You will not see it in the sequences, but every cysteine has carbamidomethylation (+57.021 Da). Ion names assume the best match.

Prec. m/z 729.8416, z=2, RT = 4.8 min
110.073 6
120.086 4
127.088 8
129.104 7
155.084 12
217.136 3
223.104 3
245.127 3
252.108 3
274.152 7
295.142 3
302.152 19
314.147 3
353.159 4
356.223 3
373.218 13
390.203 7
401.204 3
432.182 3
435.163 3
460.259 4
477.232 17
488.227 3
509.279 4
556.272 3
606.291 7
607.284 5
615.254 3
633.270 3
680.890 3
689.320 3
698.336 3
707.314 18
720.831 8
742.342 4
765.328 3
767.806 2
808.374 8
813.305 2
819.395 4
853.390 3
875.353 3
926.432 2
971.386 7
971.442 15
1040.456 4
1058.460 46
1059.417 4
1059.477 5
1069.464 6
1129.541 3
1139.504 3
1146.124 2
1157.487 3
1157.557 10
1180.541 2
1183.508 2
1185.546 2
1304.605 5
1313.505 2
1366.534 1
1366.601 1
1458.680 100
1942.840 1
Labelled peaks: 390.203 = y4+, 477.232 = y5+, 707.314 = y7+, 808.374 = y8+, 971.442 = y9+, 1058.460 = y10+, 1304.605 = y12+, 155.084 = b2+, 302.152 = b3+, 1069.464 = b10+, 1183.508 = b12+, 689.320 = y7-H2O+, 1040.456 = y10-H2O+, 1139.504 = y11-H2O+, 127.088 = a2+, 274.152 = a3+, 720.831 = p-H2O++, 1458.680 = p+
Candidates, best first:
1. GPFVSYTTESGGKE (prob. 0.99)
Modified residues: none
Calculated monoisotopic mass: 1457.6674 Da
Mass error: +0.8 ppm
Matched intensity: 63%
Bond coverage: 9 of 13
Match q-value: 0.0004
Neutral mass: 1457.669 Da
Cleavage: one end was not made by the enzyme
Order not fixed by the main ion series: G1-P2, T8-E9, K13-E14

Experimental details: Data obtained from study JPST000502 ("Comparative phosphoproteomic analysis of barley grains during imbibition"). Recorded for this sample: organism: Hordeum vulgare; strain: Golden Promise; material: embryo; extract: phosphopeptide enrichment (HAMMOC, titania). The protease here was trypsin. Measured on TripleTOF 5600.